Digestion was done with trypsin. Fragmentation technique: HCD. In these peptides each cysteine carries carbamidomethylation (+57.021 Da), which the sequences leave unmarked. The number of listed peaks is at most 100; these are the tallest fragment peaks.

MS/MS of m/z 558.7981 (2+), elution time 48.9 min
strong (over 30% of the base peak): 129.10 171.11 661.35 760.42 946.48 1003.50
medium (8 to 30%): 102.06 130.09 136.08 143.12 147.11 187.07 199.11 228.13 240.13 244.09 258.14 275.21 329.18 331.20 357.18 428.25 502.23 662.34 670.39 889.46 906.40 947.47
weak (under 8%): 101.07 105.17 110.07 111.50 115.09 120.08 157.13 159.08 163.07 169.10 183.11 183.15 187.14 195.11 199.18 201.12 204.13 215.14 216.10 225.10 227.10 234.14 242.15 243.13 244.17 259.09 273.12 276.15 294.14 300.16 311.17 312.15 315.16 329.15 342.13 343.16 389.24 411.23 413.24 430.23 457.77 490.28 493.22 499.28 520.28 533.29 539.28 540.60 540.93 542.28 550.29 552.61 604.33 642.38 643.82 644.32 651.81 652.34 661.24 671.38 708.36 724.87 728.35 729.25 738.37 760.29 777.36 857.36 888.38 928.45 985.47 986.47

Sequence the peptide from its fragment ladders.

The precursor has m/z 558.7981 and charge 2+, which gives a neutral mass of 1115.582 Da.

The y-ion series, read from the C-terminus, with a start of 19.018 (water plus a proton):
y1 147.11: +128.09 = K
y2 276.15: +129.04 = E
y3 389.24: +113.09 = L/I
y4 490.28: +101.04 = T
y5 604.33: +114.05 = N
y6 661.35: +57.02 = G
y7 760.42: +99.07 = V
y8 889.46: +129.04 = E
y9 946.48: +57.02 = G
y10 1003.50: +57.02 = G
Mass difference, last y ion to MH+: 113.09 = L/I

In the b series, reading runs from the N-terminus and begins at a proton (1.007):
b2 171.11: +170.10 = tentatively A + V, or G + L/I, order unknown
b3 228.13: +57.02 = G
b4 357.18: +129.05 = E
b? 728.35: +371.17 = a gap that this step does not resolve
From the last b ion to the whole peptide (MH+ - H2O): 370.23 = a gap that this step does not resolve

matched_peptide = IGGEVGNTLEK; calculated_mass = 1115.582 Da. Telling L from I takes more than these masses.

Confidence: 0.99
Labelled peaks: 1003.50 y10+ | 661.35 y6+ | 129.10 y1-H2O+ | 760.42 y7+ | 946.48 y9+ | 171.11 b2+ | 147.11 y1+ | 143.12 a2+ | 244.09 internal GGE | 228.13 b3+ | 187.07 internal GE | 102.06 imm(E) | 357.18 b4+ | 329.18 a4+ | 130.09 y1-NH3+ | 258.14 y2-H2O+ | 889.46 y8+ | 343.16 internal GGEV | 389.24 y3+ | 604.33 y5+ | 986.47 y10-NH3+ | 490.28 y4+ | 276.15 y2+ | 215.14 internal TL | 273.12 internal GNT | 644.32 y6-NH3+ | 243.13 internal LE | 187.14 internal TL-CO | 728.35 b8+ | 159.08 internal GE-CO | 550.29 p-NH3++ | 216.10 internal NT